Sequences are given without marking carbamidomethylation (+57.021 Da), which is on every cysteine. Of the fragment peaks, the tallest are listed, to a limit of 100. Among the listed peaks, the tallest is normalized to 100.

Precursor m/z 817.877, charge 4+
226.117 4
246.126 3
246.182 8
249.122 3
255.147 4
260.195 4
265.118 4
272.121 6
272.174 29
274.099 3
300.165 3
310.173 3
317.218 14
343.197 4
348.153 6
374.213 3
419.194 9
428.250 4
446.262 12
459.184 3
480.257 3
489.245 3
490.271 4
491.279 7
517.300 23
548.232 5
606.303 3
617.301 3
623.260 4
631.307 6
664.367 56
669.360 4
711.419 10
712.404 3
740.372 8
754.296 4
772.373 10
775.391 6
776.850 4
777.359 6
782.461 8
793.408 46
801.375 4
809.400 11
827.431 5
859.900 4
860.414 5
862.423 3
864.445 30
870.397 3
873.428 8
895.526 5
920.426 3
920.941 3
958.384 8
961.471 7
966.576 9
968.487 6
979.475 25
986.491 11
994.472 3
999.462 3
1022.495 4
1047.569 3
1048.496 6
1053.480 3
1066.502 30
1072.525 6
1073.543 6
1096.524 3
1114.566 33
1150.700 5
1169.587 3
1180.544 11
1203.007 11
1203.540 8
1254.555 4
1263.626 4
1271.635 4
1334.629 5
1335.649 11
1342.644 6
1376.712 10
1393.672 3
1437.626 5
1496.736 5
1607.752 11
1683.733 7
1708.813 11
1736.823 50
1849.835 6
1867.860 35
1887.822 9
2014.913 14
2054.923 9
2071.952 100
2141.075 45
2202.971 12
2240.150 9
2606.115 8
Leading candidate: LAYTWHTLQPMHQEMFGMSDAEFAEAVK
Conf.: confident
Modified residues: none; Formula: C147H214N36O43S3; Theoretical neutral mass: 3267.4828 Da; Bonds covered: 21 of 27; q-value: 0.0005; Organism: Streptomyces rimosus; Stretches of unproven order: L1-H6, V27-K28
Assigned peaks: {"QP internal": 226.117, "y2": 246.182, "YT internal": 265.118, "y3": 317.218, "TLQ internal": 343.197, "AEF internal": 348.153, "AEFA internal": 419.194, "y4-H2O": 428.250, "y4": 446.262, "HTLQ internal": 480.257, "y5": 517.300, "b10(2+)": 606.303, "b5-H2O": 617.301, "PMHQE internal": 623.260, "y6": 664.367, "b12(2+)": 740.372, "PMHQEM internal": 754.296, "b6": 772.373, "y7-H2O": 775.391, "y7": 793.408, "b14-H2O(2+)": 859.900, "b14-NH3(2+)": 860.414, "y8": 864.445, "b7": 873.428, "y9-H2O": 961.471, "b8-H2O": 968.487, "y9": 979.475, "b8": 986.491, "b16-NH3(2+)": 999.462, "y10-H2O": 1048.496, "y10": 1066.502, "b9": 1114.566, "b20(2+)": 1203.007, "y12": 1254.555, "b11": 1342.644, "b13": 1607.752, "b14": 1736.823, "b15-H2O": 1849.835, "b15": 1867.860, "b16": 2014.913, "b17-NH3": 2054.923, "b17": 2071.952, "b18": 2202.971}

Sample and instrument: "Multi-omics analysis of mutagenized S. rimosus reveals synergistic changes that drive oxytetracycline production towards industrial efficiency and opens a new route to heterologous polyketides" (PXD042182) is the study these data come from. organism=Streptomyces rimosus subsp. rimosus. Experimental condition: material: cells. Protein digestion was performed with trypsin. Acquired on Q Exactive HF. Peaks come from MaxQuant's processed lists, in which most multiply charged fragments are given as 1+.